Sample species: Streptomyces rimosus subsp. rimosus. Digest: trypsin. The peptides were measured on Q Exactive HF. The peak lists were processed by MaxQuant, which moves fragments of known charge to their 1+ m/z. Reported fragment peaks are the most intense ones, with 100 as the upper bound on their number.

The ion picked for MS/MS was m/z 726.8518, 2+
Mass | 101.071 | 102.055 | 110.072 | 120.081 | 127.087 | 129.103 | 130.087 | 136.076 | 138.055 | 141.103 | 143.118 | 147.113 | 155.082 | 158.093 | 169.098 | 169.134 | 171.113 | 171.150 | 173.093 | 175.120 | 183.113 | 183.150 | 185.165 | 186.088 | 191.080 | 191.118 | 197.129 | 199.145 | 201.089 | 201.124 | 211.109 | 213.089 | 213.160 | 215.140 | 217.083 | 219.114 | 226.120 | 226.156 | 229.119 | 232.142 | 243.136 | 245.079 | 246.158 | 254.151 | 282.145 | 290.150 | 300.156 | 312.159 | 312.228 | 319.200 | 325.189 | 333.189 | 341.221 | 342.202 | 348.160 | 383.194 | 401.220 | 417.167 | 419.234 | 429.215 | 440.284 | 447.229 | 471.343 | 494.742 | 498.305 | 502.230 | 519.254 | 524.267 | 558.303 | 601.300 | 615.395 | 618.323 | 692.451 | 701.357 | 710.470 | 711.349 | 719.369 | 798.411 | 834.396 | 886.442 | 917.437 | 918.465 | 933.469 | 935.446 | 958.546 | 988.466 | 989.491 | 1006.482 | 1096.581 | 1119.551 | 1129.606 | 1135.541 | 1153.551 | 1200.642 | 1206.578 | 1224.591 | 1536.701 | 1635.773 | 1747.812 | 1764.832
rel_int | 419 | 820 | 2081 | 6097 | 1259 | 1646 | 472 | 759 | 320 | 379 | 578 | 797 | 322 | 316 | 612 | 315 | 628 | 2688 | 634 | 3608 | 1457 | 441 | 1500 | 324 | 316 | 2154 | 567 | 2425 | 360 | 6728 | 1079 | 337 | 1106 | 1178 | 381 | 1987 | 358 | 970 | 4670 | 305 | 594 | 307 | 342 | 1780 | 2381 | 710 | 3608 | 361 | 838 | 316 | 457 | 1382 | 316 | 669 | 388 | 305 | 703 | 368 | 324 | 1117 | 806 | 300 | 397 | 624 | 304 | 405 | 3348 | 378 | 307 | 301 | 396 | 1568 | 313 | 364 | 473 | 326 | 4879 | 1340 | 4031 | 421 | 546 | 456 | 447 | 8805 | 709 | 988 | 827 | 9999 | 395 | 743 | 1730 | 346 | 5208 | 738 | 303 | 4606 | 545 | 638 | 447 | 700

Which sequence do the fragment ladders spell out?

The precursor's neutral mass is 1451.689 Da, given m/z 726.8518 and charge 2+.

y series, read from the C-terminus, beginning at water plus a proton (19.018):
y1 175.120: +156.102 = R
y2 246.158: +71.038 = A
y3 333.189: +87.031 = S
y ion 519.254: +186.065 = possibly W, or A + D, or E + G (order not shown)
y ion 618.323: +99.069 = V
y ion 719.369: +101.046 = T
y ion 834.396: +115.027 = D
y ion 935.446: +101.050 = T
y ion 1006.482: +71.036 = A
y ion 1153.551: +147.069 = F
y ion 1224.591: +71.040 = A
MH+ minus the last y ion: 228.11 = possibly D + L/I, or E + V, or M + P, or N + N (order not shown)

We read the b series from the N-terminus, starting from a proton (1.007):
b2 229.119: +228.112 = possibly D + L/I, or E + V, or M + P (order not shown)
b3 300.156: +71.037 = A
b4 447.229: +147.073 = F

So far the sequence reads (228.112 Da)AFATDTV(186.065 Da)SAR, with masses in place of the unread parts.

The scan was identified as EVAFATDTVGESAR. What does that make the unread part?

Gap 228.112 -> EV (228.111)
Gap 186.065 -> GE (186.064)
Whole peptide: calculated 1451.689 Da, measured 1451.689.

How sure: very high
Labelled peaks: 102.055 a1, 120.081 immonium F, 143.118 int. VA-CO, 155.082 int. AT-H2O, 158.093 y1-NH3, 171.113 int. VA, 173.093 int. AT, 175.120 y1, 191.118 int. AF-CO, 201.124 a2, 211.109 b2-H2O, 217.083 int. TD, 219.114 int. AF, 229.119 b2, 246.158 y2, 282.145 b3-H2O, 290.150 int. AFA, 300.156 b3, 333.189 y3, 429.215 b4-H2O, 447.229 b4, 494.742 y10-H2O++, 502.230 y5-NH3, 519.254 y5, 601.300 b6-H2O, 618.323 y6, 701.357 y7-H2O, 719.369 y7, 834.396 y8, 917.437 y9-H2O, 935.446 y9, 988.466 y10-H2O, 1006.482 y10, 1135.541 y11-H2O, 1153.551 y11, 1206.578 y12-H2O, 1224.591 y12